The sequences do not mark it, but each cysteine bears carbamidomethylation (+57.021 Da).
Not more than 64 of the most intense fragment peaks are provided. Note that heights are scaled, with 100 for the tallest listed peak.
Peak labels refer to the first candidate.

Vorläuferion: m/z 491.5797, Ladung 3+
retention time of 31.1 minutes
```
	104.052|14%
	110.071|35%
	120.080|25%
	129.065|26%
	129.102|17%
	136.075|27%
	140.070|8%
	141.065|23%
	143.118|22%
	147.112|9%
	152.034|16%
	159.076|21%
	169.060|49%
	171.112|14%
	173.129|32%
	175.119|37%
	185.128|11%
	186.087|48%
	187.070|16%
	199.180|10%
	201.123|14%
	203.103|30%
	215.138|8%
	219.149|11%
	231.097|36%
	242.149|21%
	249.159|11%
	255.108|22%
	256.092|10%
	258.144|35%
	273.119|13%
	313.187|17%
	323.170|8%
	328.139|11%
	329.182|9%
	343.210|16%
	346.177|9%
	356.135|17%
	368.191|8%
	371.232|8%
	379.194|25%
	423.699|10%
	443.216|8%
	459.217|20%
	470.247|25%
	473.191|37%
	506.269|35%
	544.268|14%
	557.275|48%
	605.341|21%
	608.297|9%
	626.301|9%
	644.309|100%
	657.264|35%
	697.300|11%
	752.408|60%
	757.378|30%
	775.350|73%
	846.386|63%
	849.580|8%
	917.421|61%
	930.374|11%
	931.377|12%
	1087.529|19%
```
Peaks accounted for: 175.119 [y1 +R], 470.247 [y4 +GTH], 557.275 [y5 +S], 644.309 [y6 +S], 775.350 [y7 +M], 846.386 [y8 +A], 423.699 [y8^2], 917.421 [y9 +A], 459.217 [y9^2], 1087.529 [y11 +GL], 544.268 [y11^2], 186.087 [b2 +GQ], 273.119 [b3 +S], 626.301 [y6-H2O], 169.060 [b2-NH3], 255.108 [b3-H2O], 256.092 [b3-NH3], 368.191 [b4-H2O], 141.065 [internal GT-H2O], 143.118 [internal LG-CO], 159.076 [internal GT], 171.112 [internal LG], 173.129 [internal SL-CO], 185.128 [internal LA], 201.123 [internal SL], 242.149 [internal GLA], 258.144 [internal SLG], 313.187 [internal GLAA], 329.182 [internal QSL], 104.052 [immonium M], 110.071 [immonium H]
Possible identities:
1) GQSLGLAAMSSGTHR, probability 99%
Modifications: none
Elemental formula: C59H101N21O21S
Share of listed intensity explained: 59%

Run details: Recorded for this sample: run type: standard. Note that fragmentation was by HCD. No biological sample was used; the peptides were synthesised.